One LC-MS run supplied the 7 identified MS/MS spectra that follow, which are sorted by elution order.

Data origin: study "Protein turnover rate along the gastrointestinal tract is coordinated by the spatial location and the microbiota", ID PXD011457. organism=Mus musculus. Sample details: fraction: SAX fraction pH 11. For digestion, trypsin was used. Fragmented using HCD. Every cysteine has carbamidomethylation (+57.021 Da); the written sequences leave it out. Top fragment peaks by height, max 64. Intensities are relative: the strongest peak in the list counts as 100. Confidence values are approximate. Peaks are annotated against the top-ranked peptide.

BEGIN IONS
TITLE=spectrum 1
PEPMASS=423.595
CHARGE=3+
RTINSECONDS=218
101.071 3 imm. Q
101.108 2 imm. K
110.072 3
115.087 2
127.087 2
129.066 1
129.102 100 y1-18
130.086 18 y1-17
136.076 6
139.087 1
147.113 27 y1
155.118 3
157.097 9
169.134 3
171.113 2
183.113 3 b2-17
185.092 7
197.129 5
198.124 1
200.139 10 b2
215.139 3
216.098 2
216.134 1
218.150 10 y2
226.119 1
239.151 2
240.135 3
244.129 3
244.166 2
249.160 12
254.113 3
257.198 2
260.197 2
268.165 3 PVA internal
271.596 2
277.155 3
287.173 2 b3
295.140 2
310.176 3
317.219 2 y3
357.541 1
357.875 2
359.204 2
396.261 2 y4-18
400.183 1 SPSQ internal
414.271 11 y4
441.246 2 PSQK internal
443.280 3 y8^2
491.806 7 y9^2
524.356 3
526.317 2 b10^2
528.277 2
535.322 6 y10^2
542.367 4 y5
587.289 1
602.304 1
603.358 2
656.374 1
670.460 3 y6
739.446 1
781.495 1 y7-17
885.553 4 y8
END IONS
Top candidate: AKSPSQKKPVAK (very high)
Calculated monoisotopic mass: 1267.7612 Da
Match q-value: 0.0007

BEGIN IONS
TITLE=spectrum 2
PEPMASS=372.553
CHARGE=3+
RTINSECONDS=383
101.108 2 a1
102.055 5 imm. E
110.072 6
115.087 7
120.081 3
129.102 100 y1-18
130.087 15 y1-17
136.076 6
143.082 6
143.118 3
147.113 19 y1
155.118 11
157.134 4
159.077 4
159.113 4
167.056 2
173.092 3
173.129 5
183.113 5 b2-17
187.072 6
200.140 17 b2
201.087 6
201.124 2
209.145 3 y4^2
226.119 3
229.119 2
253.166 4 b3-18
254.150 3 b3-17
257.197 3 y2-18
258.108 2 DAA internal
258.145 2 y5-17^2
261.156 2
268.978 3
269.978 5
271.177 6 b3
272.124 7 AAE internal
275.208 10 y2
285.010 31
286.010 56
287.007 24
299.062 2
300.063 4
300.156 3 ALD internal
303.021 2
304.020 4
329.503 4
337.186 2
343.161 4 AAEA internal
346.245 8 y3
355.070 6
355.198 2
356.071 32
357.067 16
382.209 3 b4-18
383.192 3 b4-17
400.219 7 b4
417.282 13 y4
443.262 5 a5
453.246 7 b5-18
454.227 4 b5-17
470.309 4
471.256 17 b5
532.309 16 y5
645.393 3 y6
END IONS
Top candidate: KAAEALDAAKK (very high)
Calculated monoisotopic mass: 1114.6346 Da
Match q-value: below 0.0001

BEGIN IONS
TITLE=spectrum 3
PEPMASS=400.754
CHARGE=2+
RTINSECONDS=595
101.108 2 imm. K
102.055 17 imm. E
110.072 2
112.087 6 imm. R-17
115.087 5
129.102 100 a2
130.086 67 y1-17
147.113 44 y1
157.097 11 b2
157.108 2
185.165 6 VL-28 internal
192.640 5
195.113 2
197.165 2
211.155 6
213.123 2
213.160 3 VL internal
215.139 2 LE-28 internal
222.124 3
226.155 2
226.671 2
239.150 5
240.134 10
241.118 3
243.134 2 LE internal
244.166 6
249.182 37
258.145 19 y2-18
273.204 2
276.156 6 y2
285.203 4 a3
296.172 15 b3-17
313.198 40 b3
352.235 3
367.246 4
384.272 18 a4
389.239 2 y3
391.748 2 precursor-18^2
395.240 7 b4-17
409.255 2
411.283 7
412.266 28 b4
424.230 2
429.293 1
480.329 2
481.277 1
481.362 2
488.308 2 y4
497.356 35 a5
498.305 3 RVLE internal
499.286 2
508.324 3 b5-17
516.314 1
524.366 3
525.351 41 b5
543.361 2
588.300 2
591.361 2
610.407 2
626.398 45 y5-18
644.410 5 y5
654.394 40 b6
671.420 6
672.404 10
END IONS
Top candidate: GVRVLEK (very high)
Calculated monoisotopic mass: 799.4916 Da
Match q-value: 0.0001

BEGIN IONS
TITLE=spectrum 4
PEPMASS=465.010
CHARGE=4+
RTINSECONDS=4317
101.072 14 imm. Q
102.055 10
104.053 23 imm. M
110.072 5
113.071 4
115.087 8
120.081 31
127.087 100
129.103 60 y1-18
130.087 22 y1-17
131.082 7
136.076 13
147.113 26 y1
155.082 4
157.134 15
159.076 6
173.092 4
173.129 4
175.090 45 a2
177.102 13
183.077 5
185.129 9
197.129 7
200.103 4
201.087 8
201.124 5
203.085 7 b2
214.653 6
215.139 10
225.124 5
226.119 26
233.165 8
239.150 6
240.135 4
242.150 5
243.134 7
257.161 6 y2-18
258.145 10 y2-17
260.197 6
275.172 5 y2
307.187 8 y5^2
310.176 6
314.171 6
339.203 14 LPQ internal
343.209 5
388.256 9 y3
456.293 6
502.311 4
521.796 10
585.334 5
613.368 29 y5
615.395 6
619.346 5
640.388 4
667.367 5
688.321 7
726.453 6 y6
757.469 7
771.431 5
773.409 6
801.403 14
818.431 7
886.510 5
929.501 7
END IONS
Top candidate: AMGTMNRQLKLPQIQK (high)
Calculated monoisotopic mass: 1856.0124 Da
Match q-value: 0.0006

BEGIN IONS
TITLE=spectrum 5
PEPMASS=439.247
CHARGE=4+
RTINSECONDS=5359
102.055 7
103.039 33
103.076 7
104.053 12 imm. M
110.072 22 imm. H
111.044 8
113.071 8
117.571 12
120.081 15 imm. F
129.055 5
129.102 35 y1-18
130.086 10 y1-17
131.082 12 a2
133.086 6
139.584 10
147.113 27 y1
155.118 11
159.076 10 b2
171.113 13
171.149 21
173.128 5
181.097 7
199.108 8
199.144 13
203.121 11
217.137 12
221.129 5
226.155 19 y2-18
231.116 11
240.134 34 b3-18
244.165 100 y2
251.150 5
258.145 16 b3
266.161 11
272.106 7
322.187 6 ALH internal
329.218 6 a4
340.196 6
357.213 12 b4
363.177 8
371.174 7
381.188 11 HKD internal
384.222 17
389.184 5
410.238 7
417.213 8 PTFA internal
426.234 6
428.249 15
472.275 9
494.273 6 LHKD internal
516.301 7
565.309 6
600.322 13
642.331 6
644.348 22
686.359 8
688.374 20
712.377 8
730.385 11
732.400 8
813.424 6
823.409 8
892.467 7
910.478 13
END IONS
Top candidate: GTVVMIPTFALHKDPK (high)
Calculated monoisotopic mass: 1752.9597 Da
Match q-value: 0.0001

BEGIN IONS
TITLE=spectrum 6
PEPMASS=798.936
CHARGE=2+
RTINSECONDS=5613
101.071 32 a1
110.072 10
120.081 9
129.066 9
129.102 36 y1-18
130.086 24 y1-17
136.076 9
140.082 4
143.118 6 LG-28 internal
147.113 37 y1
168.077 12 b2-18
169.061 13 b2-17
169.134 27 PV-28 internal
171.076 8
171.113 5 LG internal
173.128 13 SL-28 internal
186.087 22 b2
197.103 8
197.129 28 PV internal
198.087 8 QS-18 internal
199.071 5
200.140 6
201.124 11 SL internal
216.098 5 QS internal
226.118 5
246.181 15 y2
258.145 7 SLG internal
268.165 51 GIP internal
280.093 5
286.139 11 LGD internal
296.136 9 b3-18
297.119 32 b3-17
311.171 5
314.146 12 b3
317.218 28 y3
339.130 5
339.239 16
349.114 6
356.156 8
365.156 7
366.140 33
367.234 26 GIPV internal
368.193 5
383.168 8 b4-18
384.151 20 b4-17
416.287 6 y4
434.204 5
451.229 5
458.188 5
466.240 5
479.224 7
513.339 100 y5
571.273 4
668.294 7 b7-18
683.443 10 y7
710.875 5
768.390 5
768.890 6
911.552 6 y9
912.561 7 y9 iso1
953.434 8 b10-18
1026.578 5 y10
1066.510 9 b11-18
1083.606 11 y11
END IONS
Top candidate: QGQSLGDLDGIPVAVK (very high)
Calculated monoisotopic mass: 1595.8519 Da
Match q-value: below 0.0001

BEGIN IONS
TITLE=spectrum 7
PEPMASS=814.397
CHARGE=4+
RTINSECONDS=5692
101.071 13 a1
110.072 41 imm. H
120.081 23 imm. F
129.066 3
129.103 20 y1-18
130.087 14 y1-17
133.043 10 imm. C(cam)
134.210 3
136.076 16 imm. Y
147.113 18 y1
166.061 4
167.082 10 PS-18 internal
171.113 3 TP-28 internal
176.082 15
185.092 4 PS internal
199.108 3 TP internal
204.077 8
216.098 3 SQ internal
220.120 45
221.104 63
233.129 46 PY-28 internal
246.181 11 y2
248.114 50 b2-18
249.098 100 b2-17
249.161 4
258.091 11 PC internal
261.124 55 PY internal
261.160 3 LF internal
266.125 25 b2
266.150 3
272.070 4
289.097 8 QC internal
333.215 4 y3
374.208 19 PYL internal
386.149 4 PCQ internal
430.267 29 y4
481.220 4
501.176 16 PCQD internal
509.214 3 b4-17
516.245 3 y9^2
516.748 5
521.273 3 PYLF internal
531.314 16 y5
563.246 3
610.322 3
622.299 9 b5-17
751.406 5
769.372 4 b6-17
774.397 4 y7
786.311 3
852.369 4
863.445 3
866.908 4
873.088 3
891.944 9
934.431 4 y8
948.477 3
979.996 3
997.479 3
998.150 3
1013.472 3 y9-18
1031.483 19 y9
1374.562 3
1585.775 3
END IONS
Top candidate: QHPYLFSQCQAIHCRAILPCQDTPSVK (high)
Calculated monoisotopic mass: 3253.5583 Da
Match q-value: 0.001